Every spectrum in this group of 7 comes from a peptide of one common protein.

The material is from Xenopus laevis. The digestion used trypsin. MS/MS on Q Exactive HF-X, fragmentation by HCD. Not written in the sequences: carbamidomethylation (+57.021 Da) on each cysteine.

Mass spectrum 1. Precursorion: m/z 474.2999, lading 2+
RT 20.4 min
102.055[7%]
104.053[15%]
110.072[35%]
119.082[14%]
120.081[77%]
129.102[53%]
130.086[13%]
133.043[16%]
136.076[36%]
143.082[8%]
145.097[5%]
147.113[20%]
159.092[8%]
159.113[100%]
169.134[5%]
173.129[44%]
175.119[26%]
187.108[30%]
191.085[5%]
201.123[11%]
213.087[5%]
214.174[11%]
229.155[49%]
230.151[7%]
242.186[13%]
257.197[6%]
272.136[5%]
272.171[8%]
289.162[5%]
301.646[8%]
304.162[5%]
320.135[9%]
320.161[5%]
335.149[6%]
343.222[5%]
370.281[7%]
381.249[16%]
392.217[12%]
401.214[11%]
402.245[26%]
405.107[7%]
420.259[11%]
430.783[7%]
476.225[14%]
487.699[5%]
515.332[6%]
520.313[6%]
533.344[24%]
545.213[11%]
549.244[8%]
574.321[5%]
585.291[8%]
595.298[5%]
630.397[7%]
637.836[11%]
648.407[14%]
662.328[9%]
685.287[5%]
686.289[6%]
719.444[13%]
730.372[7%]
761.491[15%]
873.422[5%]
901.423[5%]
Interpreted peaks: imm(Y) 136.076 | a2 159.113 | b2 187.108 | y2 229.155 | internal LKK 370.281 | y6^2 381.249 | y3 392.217 | internal KKY 420.259 | y7^2 430.783 | y4 520.313 | internal LKKY 533.344 | y5 648.407 | b6 719.444 | y6 761.491
Possible sequences:
* SVLKKYPL | 99%

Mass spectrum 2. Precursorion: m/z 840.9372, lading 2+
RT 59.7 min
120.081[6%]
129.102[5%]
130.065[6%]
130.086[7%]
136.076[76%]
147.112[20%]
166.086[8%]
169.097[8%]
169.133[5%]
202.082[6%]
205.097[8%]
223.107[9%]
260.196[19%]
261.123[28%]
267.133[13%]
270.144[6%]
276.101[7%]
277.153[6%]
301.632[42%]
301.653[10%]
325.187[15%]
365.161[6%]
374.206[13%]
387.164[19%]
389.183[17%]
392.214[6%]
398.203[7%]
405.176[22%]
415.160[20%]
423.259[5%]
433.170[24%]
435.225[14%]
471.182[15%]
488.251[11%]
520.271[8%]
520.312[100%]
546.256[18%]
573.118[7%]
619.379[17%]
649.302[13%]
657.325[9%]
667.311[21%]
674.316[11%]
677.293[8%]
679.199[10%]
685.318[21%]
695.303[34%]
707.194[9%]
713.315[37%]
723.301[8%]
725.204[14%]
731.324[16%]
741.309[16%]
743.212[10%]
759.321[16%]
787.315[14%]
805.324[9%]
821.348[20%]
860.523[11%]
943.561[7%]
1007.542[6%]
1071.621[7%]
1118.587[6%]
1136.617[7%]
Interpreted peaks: y1-H2O 129.102 | y1-NH3 130.086 | imm(Y) 136.076 | y1 147.112 | y2 260.196 | internal QVP 325.187 | internal PYI 374.206 | internal LQM(+15.99) 389.183 | a4 405.176 | b4-H2O 415.160 | y3 423.259 | b4 433.170 | internal ASYL 435.225 | internal M(+15.99)LQV 488.251 | y4 520.312 | b5 546.256 | y5 619.379 | b6 674.316 | b7 821.348 | y7 860.523 | y8-CH4SO 943.561 | y9-CH4SO 1071.621 | y9-NH3 1118.587
Possible sequences:
* (-17.03)-QASYLQM(+15.99)LQVPYIK | 99%

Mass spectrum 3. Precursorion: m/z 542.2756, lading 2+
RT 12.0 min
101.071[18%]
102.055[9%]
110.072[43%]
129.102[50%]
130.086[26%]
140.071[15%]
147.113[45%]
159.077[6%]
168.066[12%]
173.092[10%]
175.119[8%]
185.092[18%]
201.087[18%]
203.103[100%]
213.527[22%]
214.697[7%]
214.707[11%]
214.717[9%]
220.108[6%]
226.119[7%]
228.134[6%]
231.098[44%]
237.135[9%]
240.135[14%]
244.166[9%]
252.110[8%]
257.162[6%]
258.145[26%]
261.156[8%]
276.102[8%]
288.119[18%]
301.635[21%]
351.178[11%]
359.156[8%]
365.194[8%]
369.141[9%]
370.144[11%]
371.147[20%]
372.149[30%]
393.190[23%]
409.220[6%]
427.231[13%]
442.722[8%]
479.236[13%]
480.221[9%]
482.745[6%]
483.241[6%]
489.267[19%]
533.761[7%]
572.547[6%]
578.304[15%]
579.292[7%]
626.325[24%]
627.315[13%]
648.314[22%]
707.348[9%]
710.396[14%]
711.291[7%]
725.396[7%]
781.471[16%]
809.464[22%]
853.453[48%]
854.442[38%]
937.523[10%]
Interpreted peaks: imm(E) 102.055 | imm(H) 110.072 | y1-H2O 129.102 | y1-NH3 130.086 | y1 147.113 | a2 203.103 | internal GAV 228.134 | b2 231.098 | internal VH 237.135 | internal HN 252.110 | y2-H2O 258.145 | b3 288.119 | internal VHN 351.178 | b4 359.156 | internal GAVH 365.194 | y8^2 427.231 | internal HNVE 480.221 | y9-H2O^2 482.745 | y9-NH3^2 483.241 | y4 489.267 | precursor-NH3^2 533.761 | y5 626.325 | y6 725.396 | y8 853.453
Possible sequences:
* TEGAVHNVEK | 99%

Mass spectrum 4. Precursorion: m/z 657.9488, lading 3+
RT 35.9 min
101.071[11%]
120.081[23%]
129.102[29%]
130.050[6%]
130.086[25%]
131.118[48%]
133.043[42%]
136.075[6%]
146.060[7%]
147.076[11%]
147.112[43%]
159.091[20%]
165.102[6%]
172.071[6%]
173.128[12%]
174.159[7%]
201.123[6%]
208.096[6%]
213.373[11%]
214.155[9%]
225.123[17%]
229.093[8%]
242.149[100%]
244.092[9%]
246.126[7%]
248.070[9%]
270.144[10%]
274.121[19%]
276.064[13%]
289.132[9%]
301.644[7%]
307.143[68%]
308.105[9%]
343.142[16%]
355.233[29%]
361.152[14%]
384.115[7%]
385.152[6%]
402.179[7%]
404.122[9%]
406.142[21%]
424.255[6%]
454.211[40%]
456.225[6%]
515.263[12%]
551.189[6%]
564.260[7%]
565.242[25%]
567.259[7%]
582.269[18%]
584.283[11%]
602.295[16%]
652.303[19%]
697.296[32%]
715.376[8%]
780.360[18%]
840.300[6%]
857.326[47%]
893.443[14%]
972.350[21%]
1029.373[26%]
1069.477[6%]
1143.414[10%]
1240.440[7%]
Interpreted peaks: imm(Q) 101.071 | imm(F) 120.081 | y1-H2O 129.102 | y1-NH3 130.086 | imm(C(cam)) 133.043 | y1 147.112 | internal NG 172.071 | internal SL-CO 173.128 | internal SL 201.123 | a2 214.155 | b2-NH3 225.123 | internal NN 229.093 | b2 242.149 | internal DQ 244.092 | internal LC-CO 246.126 | internal CS 248.070 | internal LC 274.121 | internal DC 276.064 | y2-H2O 289.132 | y2 307.143 | internal FC 308.105 | internal LCS-H2O 343.142 | b3 355.233 | internal LCS 361.152 | internal QLC 402.179 | internal CDQ 404.122 | y3 454.211 | b4 515.263 | internal CDQF 551.189 | y4-H2O 564.260 | y4-NH3 565.242 | y4 582.269 | b5-H2O 584.283 | b5 602.295 | y5 697.296 | b6 715.376 | y6-NH3 840.300 | y6 857.326 | y7 972.350 | y8 1029.373 | y9 1143.414 | y10-NH3 1240.440
Possible sequences:
* LQLCSLNNGDCDQFCK | 99%

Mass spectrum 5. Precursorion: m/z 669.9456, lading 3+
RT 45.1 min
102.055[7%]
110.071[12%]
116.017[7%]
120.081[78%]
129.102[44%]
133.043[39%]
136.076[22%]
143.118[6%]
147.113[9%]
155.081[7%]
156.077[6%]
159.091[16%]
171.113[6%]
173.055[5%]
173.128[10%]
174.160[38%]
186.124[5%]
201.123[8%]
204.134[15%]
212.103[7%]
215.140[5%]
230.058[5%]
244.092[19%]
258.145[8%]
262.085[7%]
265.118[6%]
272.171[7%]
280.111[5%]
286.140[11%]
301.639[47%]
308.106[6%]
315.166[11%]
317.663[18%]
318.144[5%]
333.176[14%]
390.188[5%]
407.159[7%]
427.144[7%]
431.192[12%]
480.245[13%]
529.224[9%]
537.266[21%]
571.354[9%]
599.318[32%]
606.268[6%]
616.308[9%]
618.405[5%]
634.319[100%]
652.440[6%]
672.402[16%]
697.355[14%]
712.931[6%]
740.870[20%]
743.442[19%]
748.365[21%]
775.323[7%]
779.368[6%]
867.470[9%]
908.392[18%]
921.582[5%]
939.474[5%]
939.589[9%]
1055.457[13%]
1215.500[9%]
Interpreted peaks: imm(E) 102.055 | imm(F) 120.081 | y1-H2O 129.102 | imm(C(cam)) 133.043 | imm(Y) 136.076 | internal GI-CO 143.118 | y1 147.113 | internal PG 155.081 | internal GI 171.113 | b2 173.055 | y2-H2O 186.124 | y2 204.134 | internal NP 212.103 | internal NE 244.092 | a3 258.145 | internal TC 262.085 | internal YT 265.118 | internal CF-CO 280.111 | b3 286.140 | internal CF 308.106 | y3-H2O 315.166 | y6^2 317.663 | y3 333.176 | internal NEY 407.159 | internal PGFE 431.192 | y4 480.245 | b5 529.224 | y5 537.266 | y6-H2O 616.308 | y6 634.319 | y7 748.365 | b7-H2O 775.323 | y8 908.392 | y9 1055.457 | y10 1215.500
Possible sequences:
* DGINEYTCFCNPGFEGK | 99%

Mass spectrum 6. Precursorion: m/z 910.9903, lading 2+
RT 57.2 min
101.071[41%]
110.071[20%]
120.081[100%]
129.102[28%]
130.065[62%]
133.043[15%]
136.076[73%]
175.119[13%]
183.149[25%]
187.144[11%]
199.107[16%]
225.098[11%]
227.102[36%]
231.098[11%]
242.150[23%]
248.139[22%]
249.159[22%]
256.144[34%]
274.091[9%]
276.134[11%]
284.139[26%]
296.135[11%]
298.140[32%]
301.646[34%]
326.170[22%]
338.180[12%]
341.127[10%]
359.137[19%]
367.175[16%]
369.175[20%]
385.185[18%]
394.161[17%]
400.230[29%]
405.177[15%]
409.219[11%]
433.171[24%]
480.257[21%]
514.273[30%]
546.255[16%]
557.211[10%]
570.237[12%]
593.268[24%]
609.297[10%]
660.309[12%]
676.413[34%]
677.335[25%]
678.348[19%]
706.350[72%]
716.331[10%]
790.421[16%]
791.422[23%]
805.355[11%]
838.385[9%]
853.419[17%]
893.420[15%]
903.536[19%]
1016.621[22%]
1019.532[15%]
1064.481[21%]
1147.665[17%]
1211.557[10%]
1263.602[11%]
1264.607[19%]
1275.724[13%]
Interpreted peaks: imm(Q) 101.071 | imm(Y) 136.076 | y1 175.119 | a4 405.177 | b4 433.171 | b5 546.255 | y5 676.413 | b7 805.355 | y7 903.536 | y8 1016.621 | y9 1147.665 | y10 1275.724
Possible sequences:
* (-17.03)-QASYLQMLQVPYIKR | 99%

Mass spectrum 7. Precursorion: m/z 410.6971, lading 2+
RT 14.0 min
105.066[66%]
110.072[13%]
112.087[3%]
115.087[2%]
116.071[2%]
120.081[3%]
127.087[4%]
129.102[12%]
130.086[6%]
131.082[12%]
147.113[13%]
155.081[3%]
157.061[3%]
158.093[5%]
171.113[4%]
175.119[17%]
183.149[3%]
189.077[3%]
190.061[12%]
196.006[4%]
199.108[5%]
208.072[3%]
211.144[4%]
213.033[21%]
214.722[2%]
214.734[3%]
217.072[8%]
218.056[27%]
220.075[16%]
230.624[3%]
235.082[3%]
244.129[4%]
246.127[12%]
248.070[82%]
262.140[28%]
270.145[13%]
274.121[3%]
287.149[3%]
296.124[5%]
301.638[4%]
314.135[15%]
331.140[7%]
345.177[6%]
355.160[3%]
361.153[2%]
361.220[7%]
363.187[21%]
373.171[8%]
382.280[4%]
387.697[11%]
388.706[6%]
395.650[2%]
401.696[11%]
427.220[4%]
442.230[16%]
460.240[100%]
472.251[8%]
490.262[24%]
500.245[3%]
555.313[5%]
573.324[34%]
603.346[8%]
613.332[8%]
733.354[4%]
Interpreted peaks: y1-H2O 129.102 | y1-NH3 130.086 | y1 147.113 | internal PT-CO 171.113 | internal IP-CO 183.149 | internal PT 199.108 | internal IP 211.144 | a2 220.075 | y4^2 230.624 | y2-H2O 244.129 | internal CI-CO 246.127 | b2 248.070 | y2 262.140 | internal CI 274.121 | internal PTD-H2O 296.124 | internal PTD 314.135 | y3-H2O 345.177 | b3 361.153 | y3 363.187 | precursor-H2O^2 401.696 | internal IPTD 427.220 | y4-H2O 442.230 | y4 460.240 | y5-H2O 555.313 | y5 573.324 | y6 733.354
Possible sequences:
* SCIPTDK | 99%

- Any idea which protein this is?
  coagulation factor Xa (f10.L, Q6PAG2).

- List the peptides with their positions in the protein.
  DGINEYTCFCNPGFEGK (102-118), LQLCSLNNGDCDQFCK (125-140), SCIPTDK (162-168), TEGAVHNVEK (289-298), QASYLQMLQVPYIK (364-377), QASYLQMLQVPYIKR (364-378), SVLKKYPL (455-462).

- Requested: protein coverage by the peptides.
  Together they cover 73 out of 462 residues (16%).